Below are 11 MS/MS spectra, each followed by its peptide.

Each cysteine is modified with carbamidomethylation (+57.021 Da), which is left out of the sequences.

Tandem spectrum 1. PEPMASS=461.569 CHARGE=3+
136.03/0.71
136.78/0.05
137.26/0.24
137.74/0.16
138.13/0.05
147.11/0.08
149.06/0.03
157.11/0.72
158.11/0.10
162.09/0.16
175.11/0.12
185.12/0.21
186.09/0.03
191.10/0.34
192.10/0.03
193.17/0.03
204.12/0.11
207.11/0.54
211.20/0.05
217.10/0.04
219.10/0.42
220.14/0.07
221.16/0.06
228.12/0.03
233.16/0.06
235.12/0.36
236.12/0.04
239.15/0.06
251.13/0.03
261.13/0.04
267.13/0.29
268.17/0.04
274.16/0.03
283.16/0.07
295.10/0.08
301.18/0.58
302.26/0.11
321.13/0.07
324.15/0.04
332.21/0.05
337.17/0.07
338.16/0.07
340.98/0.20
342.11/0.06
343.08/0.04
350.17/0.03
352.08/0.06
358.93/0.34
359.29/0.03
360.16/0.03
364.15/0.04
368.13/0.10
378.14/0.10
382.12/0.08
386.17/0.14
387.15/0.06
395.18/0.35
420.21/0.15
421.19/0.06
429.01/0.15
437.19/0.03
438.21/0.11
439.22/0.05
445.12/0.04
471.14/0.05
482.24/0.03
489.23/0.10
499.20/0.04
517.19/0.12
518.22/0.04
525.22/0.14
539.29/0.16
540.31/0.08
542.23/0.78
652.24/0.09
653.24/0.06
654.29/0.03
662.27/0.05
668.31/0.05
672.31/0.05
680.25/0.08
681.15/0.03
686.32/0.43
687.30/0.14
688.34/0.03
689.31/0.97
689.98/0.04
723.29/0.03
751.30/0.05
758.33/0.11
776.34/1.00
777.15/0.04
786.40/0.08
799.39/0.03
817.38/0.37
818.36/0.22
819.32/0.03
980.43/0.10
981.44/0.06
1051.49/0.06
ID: ALFAYMFTHPGK 0.99
Elemental formula: C67H95N15O15S | Monoisotopic mass: 1381.6853 Da | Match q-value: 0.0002 | Precursor neutral mass: 1381.685 Da
Peak labels: imm(Y) at 136.03, y1 at 147.11, a2 at 157.11, b2 at 185.12, y2 at 204.12, y3-H2O at 283.16, y3 at 301.18, b3 at 332.21, y4-H2O at 420.21, y4 at 438.21, y5 at 539.29, b9²⁺ at 542.23, y6 at 686.32, y6 M+1 at 687.30, y7 at 817.38, y7 M+1 at 818.36, y8 at 980.43, y8 M+1 at 981.44, y9 at 1051.49

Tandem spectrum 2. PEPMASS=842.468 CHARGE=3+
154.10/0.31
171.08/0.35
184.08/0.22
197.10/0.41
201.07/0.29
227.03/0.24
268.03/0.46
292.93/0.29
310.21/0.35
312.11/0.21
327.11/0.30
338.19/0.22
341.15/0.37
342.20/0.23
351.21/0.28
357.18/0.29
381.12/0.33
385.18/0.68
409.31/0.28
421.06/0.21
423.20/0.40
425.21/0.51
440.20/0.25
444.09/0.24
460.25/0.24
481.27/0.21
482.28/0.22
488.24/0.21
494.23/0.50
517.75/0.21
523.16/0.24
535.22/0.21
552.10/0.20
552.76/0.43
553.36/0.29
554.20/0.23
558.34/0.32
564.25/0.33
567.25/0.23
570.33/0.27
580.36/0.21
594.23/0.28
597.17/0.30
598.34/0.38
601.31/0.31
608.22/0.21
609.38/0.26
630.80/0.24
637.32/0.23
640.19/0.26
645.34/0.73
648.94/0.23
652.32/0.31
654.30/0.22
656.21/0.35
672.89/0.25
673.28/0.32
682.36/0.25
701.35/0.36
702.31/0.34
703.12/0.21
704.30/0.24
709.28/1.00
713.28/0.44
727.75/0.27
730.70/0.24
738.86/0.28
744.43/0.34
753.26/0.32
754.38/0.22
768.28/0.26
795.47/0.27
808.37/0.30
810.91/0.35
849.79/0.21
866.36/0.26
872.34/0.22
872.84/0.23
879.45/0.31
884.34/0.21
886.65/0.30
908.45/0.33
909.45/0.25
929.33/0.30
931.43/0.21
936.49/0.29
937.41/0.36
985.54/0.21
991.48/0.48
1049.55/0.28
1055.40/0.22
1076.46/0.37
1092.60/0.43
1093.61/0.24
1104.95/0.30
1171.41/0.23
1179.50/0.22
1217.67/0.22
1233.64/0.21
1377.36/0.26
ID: STPVPEPTSILGLLAIGAVGTGSM[+15.9949]LK 0.99
Elemental formula: C112H193N27O36S | Monoisotopic mass: 2524.3822 Da | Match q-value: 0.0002 | Precursor neutral mass: 2524.382 Da
Peak labels: b2-H2O at 171.08, b4 at 385.18, b5 at 482.28, y4 at 494.23, y6 at 652.32, y7 at 709.28, b15²⁺ at 738.86, b16²⁺ at 795.47, y8 at 808.37, y9 at 879.45, y10 at 936.49, b20²⁺ at 937.41, b10-H2O at 991.48, y11 at 1049.55, b12 at 1179.50, y13 at 1233.64

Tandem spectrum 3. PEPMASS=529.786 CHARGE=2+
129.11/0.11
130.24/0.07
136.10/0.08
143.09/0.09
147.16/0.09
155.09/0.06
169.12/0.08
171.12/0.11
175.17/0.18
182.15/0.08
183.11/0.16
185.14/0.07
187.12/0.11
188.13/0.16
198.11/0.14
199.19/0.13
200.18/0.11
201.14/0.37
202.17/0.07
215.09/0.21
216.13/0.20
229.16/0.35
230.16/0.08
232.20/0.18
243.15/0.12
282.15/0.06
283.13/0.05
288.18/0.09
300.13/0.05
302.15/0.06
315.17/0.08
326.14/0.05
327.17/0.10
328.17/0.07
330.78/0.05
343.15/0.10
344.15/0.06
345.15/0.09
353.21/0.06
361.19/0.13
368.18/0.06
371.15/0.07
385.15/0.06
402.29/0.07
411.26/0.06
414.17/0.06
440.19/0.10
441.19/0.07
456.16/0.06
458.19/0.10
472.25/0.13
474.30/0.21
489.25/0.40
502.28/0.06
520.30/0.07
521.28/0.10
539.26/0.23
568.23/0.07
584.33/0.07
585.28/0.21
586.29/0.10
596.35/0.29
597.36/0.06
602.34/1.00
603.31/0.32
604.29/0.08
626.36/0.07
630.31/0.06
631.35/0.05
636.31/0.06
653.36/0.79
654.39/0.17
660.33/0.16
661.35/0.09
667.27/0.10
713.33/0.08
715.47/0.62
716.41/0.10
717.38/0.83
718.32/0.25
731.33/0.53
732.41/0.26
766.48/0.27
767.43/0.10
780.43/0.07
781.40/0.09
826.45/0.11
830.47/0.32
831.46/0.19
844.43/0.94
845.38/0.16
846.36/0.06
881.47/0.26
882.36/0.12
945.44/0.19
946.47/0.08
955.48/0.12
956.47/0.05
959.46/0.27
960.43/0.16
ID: IDIGGPAM[+15.9949]LR 0.99
Elemental formula: C45H79N13O14S | Monoisotopic mass: 1057.5590 Da | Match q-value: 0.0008 | Precursor neutral mass: 1057.557 Da
Peak labels: y1 at 175.17, a2 at 201.14, b2 at 229.16, y2 at 288.18, y5²⁺ at 302.15, y6²⁺ at 330.78, a4 at 371.15, b5 at 456.16, y4-NH3 at 489.25, y5 at 603.31, y5 M+1 at 604.29, y6 at 660.33, y6 M+1 at 661.35, y7 at 717.38, y7 M+1 at 718.32, y8 at 830.47, y8 M+1 at 831.46, y9 at 945.44, y9 M+1 at 946.47

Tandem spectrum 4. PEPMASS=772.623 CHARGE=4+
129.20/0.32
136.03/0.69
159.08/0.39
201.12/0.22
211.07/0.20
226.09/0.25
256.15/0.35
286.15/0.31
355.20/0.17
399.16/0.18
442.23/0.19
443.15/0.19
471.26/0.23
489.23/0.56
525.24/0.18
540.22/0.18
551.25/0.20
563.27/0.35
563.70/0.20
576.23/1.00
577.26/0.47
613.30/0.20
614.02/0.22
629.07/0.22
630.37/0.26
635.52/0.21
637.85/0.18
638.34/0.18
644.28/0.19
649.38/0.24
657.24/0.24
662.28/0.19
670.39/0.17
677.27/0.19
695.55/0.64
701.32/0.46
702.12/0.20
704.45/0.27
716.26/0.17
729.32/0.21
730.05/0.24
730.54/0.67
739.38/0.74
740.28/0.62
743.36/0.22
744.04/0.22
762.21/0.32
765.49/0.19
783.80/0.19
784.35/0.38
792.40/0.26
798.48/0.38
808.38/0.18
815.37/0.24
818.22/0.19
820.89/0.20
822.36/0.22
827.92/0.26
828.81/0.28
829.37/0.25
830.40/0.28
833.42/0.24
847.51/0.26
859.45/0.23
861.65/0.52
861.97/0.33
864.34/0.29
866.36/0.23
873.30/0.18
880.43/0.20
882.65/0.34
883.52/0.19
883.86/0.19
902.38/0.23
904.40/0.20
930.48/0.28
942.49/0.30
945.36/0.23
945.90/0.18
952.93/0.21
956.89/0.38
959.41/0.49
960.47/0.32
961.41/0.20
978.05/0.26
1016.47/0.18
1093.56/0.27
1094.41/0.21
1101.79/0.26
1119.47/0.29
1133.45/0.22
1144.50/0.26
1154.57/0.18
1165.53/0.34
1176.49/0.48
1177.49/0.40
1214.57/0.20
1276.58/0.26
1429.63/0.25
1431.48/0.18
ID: GVVWGPVKDM[+15.9949]VHISHGPVGCGYYSWAGR 0.99
Elemental formula: C140H203N39O37S2 | Monoisotopic mass: 3086.4644 Da | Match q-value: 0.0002 | Precursor neutral mass: 3086.463 Da
Peak labels: imm(Y) at 136.03, imm(W) at 159.08, b3 at 256.15, y3-NH3 at 286.15, b4 at 442.23, y4-H2O or a5 at 471.26, y4 at 489.23, y5 at 576.23, y5 M+1 at 577.26, y11²⁺ or b18³⁺ at 638.34, y6 at 739.38, y14²⁺ or b22³⁺ at 783.80, y21³⁺ at 798.48, b15-H2O²⁺ at 820.89, b15²⁺ at 830.40, y7 at 902.38, y17²⁺ or b26³⁺ at 952.93, b18²⁺ at 956.89, y8 at 959.41, y8 M+1 at 960.47, b21²⁺ at 1093.56, y9 at 1119.47, y20²⁺ at 1133.45, y10 at 1176.49, y10 M+1 at 1177.49, y13 at 1429.63

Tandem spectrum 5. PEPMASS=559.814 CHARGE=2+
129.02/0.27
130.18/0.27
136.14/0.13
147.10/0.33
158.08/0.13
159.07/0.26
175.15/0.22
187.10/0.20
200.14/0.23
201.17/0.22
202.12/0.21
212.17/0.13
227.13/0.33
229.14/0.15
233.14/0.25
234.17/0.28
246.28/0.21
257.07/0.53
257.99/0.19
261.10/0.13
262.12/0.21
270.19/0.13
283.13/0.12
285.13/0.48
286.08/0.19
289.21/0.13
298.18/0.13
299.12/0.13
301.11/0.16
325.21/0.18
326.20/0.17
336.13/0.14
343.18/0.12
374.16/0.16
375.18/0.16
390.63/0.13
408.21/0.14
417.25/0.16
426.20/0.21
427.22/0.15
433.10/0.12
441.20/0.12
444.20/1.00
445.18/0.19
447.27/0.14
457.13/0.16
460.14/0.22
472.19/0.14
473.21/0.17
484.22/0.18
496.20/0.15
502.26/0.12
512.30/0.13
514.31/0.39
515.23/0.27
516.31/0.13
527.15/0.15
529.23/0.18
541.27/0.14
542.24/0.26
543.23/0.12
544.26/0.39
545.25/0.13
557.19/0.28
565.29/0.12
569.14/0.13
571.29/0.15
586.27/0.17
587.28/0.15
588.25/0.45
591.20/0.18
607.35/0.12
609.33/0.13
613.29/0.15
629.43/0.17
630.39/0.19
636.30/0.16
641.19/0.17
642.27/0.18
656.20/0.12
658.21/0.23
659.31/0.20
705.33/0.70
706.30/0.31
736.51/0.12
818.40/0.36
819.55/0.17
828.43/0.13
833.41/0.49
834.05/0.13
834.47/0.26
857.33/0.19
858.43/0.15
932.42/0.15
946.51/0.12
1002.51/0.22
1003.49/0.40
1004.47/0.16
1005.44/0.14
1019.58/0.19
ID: VSNLFNPISK 0.99
Elemental formula: C51H83N13O15 | Monoisotopic mass: 1117.6132 Da | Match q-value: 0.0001 | Precursor neutral mass: 1117.613 Da
Peak labels: y1-H2O at 129.02, y1 at 147.10, a2 at 159.07, b2 at 187.10, y2 at 234.17, b3-H2O at 283.13, b3 at 301.11, y4-H2O at 426.20, y4 at 444.20, y4 M+1 at 445.18, y5-NH3 at 541.27, b5-NH3 at 544.26, b5-NH3 M+1 at 545.25, y6 at 705.33, y6 M+1 at 706.30, y7 at 818.40, y7 M+1 at 819.55, y8 at 932.42, y9-NH3 at 1002.51, y9 at 1019.58

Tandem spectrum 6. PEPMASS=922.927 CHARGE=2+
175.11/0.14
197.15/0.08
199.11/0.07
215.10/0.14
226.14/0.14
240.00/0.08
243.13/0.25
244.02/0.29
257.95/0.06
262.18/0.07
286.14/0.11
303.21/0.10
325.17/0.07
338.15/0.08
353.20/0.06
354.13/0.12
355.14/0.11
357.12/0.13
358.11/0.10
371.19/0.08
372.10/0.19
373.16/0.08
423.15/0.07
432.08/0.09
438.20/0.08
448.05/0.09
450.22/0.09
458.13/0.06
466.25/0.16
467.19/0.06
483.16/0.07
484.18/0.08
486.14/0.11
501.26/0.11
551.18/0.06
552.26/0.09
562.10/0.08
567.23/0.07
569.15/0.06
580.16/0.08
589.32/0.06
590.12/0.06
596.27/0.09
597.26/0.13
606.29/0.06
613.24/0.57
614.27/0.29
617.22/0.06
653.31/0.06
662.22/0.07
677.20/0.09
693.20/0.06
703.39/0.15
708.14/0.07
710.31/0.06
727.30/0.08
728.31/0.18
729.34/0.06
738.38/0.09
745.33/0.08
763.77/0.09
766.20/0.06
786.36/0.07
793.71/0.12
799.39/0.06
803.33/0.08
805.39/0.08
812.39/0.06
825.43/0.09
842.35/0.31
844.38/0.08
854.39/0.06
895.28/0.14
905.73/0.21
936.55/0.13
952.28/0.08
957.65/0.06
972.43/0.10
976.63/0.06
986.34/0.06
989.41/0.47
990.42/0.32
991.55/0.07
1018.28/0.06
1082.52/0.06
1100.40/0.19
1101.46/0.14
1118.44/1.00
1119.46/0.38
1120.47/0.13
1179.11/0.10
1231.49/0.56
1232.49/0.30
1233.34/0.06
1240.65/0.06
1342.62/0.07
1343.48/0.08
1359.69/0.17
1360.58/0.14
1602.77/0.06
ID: IENEQIEFNDFYQR 0.99
Elemental formula: C82H117N21O28 | Monoisotopic mass: 1843.8377 Da | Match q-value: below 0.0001 | Precursor neutral mass: 1843.839 Da
Peak labels: y1 at 175.11, a2 at 215.10, b2 at 243.13, y2-NH3 at 286.14, y2 at 303.21, b3 at 357.12, a4 at 458.13, y3 at 466.25, y3 M+1 at 467.19, b4 at 486.14, b5-H2O or y4-NH3 at 596.27, b5-NH3 at 597.26, y4 at 613.24, b5 at 614.27, b6 at 727.30, y5 at 728.31, y5 M+1 at 729.34, y6 at 842.35, y7-NH3 at 972.43, b8-NH3 at 986.34, y7 at 989.41, y7 M+1 at 990.42, b9-NH3 or y8-H2O at 1100.40, y8 at 1118.44, y8 M+1 at 1119.46, y9 at 1231.49, y10-NH3 at 1342.62, y10 at 1359.69, y10 M+1 at 1360.58, y12 at 1602.77

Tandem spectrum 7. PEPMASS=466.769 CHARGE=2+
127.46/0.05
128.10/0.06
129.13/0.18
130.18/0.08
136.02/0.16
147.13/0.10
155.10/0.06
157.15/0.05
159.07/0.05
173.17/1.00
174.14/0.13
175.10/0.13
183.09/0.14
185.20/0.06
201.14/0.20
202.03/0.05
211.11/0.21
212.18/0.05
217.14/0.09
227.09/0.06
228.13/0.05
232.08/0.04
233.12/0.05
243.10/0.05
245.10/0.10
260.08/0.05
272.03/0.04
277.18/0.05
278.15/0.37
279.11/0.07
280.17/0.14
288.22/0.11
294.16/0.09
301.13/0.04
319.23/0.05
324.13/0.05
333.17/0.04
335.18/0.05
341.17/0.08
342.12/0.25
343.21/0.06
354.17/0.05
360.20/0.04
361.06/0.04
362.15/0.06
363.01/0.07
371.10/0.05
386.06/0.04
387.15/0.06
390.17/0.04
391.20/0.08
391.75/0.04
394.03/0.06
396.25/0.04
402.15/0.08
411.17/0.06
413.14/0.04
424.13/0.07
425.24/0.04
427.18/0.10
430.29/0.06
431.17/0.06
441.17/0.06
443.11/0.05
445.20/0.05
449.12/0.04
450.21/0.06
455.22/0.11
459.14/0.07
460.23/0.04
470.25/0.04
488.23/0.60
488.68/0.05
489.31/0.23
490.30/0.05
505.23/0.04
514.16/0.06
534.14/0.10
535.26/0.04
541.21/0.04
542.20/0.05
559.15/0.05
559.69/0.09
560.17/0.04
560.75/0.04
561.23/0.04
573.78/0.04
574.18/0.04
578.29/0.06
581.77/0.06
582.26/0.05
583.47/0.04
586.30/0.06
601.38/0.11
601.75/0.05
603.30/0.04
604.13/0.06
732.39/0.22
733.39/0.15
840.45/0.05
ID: TVMLPIMK 0.99
Elemental formula: C42H77N9O10S2 | Monoisotopic mass: 931.5235 Da | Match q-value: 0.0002 | Precursor neutral mass: 931.523 Da
Peak labels: y1-H2O at 129.13, y1 at 147.13, a2 at 173.17, b2-H2O at 183.09, b2 at 201.14, y2 at 278.15, y3 at 391.20, b4-H2O at 427.18, b4 at 445.20, y4 at 488.23, b5 at 542.20, y5 at 601.38, y6 at 732.39

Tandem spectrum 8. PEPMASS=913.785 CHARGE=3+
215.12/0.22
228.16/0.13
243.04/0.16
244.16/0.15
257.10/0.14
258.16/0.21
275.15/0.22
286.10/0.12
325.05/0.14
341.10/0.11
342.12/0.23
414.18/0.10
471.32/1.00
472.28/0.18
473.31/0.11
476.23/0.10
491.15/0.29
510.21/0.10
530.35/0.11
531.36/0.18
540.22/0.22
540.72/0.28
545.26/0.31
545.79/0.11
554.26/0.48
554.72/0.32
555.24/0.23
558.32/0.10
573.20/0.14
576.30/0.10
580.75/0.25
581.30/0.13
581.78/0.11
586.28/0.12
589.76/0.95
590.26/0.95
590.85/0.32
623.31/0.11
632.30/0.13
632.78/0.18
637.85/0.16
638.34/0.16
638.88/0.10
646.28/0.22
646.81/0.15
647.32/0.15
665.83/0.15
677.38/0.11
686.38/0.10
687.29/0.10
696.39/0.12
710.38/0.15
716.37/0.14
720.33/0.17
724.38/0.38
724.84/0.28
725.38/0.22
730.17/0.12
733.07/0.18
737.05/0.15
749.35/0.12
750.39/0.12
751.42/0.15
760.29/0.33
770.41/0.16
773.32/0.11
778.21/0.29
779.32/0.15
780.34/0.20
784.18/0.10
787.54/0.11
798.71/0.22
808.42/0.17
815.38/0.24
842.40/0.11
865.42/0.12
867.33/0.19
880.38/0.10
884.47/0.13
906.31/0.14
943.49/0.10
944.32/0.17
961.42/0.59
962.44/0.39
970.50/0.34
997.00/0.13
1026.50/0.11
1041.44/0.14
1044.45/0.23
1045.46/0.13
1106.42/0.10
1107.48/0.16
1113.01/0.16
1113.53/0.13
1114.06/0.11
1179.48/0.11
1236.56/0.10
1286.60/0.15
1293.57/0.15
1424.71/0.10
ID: ELVAYHEAGHALVGALM[+15.9949]PDYDPVQK 0.99
Elemental formula: C123H187N31O38S | Monoisotopic mass: 2738.3374 Da | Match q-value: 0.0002 | Precursor neutral mass: 2738.333 Da
Peak labels: a2 at 215.12, b2 at 243.04, y2-NH3 at 258.16, y2 at 275.15, b3 at 342.12, y4 at 471.32, y4 M+1 at 472.28, b10²⁺ at 554.26, b5-H2O at 558.32, b5 at 576.30, y5 at 586.28, b11²⁺ at 590.26, b12²⁺ at 646.28, b14²⁺ at 724.38, y6 at 749.35, b15²⁺ at 760.29, b7 at 842.40, y8-H2O at 943.49, y8 at 961.42, y8 M+1 at 962.44, b9 at 970.50, b10 at 1107.48

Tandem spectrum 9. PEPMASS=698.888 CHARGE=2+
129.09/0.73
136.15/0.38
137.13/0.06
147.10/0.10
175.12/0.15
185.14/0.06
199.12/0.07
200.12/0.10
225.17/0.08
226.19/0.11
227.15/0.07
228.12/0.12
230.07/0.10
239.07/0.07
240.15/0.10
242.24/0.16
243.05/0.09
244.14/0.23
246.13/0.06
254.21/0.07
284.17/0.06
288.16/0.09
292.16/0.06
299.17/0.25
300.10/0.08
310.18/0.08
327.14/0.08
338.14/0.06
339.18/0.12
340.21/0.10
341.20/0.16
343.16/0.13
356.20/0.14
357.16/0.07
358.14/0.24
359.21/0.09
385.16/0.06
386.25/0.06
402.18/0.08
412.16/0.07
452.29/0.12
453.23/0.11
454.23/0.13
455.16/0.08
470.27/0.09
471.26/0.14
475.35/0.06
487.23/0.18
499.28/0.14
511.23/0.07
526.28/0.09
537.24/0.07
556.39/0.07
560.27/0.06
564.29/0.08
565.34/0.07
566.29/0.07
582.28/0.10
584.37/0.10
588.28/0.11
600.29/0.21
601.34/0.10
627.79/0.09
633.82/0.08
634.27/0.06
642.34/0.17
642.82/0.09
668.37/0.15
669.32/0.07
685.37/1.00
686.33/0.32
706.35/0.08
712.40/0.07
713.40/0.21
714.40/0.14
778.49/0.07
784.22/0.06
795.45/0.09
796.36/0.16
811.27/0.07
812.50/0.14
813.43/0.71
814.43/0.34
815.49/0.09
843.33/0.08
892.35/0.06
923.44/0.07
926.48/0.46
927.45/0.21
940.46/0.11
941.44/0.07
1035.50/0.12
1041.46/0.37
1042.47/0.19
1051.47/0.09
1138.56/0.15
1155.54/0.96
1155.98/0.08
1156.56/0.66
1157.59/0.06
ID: LKNDIQPWQVR 0.99
Elemental formula: C63H101N19O17 | Monoisotopic mass: 1395.7623 Da | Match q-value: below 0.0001 | Precursor neutral mass: 1395.761 Da
Peak labels: y1 at 175.12, b2-NH3 at 225.17, b2 at 242.24, b3-H2O at 338.14, b3-NH3 at 339.18, y5²⁺ at 343.16, b3 at 356.20, y3-NH3 at 385.16, y3 at 402.18, b4-NH3 at 454.23, b4 at 471.26, a5 at 556.39, b5 at 584.37, y4 at 588.28, y10²⁺ at 642.34, y5-NH3 at 668.37, y5-NH3 M+1 at 669.32, y5 at 685.37, y5 M+1 at 686.33, b6 at 712.40, y6-NH3 at 796.36, y6 at 813.43, y6 M+1 at 814.43, y7 at 926.48, y7 M+1 at 927.45, y8 at 1041.46, y8 M+1 at 1042.47, y9-NH3 at 1138.56, y9 at 1155.54

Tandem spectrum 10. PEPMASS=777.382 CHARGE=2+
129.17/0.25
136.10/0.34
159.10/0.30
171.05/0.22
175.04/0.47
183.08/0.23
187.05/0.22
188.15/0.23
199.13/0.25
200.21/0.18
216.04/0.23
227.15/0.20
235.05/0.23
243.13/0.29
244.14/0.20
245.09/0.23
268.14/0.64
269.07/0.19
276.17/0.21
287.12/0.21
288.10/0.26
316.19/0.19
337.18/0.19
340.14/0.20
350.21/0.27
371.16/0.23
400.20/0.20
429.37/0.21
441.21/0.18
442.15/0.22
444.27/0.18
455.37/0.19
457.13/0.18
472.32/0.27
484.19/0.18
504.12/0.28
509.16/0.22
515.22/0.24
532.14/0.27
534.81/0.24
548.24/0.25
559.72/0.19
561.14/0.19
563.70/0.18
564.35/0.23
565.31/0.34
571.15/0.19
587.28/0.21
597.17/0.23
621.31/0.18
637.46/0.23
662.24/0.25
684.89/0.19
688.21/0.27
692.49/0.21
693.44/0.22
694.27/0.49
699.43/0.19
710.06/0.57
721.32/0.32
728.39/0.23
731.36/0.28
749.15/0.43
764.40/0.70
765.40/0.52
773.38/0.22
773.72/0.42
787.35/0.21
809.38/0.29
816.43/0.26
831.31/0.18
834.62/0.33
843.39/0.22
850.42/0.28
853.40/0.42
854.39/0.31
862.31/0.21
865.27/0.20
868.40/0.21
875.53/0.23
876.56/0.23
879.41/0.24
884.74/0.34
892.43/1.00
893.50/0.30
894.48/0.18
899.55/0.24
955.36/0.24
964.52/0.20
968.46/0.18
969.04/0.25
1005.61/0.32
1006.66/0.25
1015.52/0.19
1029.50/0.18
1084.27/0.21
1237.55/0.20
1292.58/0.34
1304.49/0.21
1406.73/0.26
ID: FDDGNLQAEIIYR 0.99
Elemental formula: C69H104N18O23 | Monoisotopic mass: 1552.7522 Da | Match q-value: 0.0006 | Precursor neutral mass: 1552.749 Da
Peak labels: imm(Y) at 136.10, y1 at 175.04, a2 at 235.05, b2-H2O at 245.09, a3 at 350.21, b5-NH3 at 532.14, y4 at 564.35, b6 at 662.24, y5 at 693.44, y6 at 764.40, b8-H2O at 843.39, y7 at 892.43, y7 M+1 at 893.50, y8 at 1005.61, y8 M+1 at 1006.66, y12 at 1406.73

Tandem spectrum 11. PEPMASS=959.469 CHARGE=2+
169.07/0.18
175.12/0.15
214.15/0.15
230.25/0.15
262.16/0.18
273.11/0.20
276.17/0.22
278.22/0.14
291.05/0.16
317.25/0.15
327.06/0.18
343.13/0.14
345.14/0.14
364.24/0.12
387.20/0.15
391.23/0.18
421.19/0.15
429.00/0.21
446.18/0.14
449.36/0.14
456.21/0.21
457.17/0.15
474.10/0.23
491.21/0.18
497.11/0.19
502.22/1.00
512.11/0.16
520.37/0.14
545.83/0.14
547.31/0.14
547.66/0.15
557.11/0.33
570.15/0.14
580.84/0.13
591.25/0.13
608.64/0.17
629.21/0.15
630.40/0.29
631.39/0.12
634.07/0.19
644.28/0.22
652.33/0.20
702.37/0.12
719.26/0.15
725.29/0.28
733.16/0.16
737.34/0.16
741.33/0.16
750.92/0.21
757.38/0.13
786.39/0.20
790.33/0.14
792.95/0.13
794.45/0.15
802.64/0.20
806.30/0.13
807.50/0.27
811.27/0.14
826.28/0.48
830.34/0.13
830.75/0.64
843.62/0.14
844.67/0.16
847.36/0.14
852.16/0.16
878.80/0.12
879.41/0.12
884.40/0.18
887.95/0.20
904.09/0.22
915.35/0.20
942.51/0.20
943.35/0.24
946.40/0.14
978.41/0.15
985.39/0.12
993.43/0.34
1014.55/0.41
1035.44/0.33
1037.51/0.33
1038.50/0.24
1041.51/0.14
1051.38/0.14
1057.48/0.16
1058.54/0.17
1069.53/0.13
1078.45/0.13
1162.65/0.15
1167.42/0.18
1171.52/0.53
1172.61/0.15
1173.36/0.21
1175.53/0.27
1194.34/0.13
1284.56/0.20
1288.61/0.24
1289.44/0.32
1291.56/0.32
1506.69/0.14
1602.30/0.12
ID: [+42.0106]-TFNNDLNDVNVKPETR 0.99
Elemental formula: C81H128N24O30 | Monoisotopic mass: 1916.9228 Da | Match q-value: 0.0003 | Precursor neutral mass: 1916.923 Da
Peak labels: y1 at 175.12, b2-H2O at 273.11, y2 at 276.17, b2 at 291.05, b3-H2O or y3-H2O at 387.20, a4 at 491.21, y4 at 502.22, y5 at 630.40, y5 M+1 at 631.39, a6 at 719.26, y13²⁺ or b13²⁺ at 757.38, y15²⁺ at 887.95, y8 at 942.51, y9 or b9-H2O at 1057.48, b9-NH3 at 1058.54, y10 at 1171.52, y10 M+1 at 1172.61, y11 at 1284.56, b11 at 1288.61

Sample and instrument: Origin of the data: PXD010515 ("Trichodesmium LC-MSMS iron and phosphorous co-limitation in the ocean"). The sample under study is from Trichodesmium erythraeum IMS101. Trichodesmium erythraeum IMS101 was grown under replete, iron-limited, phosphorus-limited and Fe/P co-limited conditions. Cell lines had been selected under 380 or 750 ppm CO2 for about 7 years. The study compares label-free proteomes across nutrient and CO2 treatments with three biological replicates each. Sample conditions: strain: IMS101. Digest: trypsin. Run on Orbitrap Fusion. Fragment tolerance: 0.5 m/z.